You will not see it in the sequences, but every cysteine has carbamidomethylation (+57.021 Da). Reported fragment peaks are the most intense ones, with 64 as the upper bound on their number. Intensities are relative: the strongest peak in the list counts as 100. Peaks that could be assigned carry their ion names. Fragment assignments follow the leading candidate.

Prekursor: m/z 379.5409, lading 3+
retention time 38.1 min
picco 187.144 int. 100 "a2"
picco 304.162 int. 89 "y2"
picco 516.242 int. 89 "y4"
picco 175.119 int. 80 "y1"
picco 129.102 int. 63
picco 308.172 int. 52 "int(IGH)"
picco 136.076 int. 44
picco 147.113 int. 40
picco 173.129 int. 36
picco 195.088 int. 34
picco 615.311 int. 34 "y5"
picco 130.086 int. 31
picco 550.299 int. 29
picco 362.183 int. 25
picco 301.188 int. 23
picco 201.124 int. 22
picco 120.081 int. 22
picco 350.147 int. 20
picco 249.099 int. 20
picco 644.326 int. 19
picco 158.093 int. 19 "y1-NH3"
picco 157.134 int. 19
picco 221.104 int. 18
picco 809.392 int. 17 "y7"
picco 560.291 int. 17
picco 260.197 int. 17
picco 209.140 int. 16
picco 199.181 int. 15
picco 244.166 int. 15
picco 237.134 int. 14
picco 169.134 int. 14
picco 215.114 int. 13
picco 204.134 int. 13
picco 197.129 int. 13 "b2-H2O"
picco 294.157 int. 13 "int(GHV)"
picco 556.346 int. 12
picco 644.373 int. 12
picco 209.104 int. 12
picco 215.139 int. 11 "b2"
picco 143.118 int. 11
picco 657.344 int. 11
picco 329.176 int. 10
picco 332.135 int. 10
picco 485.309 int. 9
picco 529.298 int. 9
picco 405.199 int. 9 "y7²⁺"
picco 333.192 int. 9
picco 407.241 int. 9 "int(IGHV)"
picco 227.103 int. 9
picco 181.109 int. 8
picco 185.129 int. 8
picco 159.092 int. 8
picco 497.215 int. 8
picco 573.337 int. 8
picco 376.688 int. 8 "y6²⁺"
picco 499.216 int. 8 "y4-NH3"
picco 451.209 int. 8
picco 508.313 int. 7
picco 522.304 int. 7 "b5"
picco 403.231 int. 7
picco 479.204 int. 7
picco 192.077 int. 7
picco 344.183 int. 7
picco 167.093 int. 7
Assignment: TLIGHVPDQ[+0.9840]R (secure, 99%)
Monoisotopic mass: 1135.5986 Da | Share of listed intensity explained: 41% | Bonds covered: 7 of 9 | Taxon: Homo sapiens | Precursor neutral mass: 1135.601 Da

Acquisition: organism=Homo sapiens. Conditions of this sample: clinical group: histologically normal; time: fetal; material: liver; extract: basic reversed-phase peptide fractionation; method: basic reversed-phase fractionation, LTQ Orbitrap Elite; fraction: 18. Peptides were produced with trypsin as the protease. Spectra were acquired by HCD fragmentation.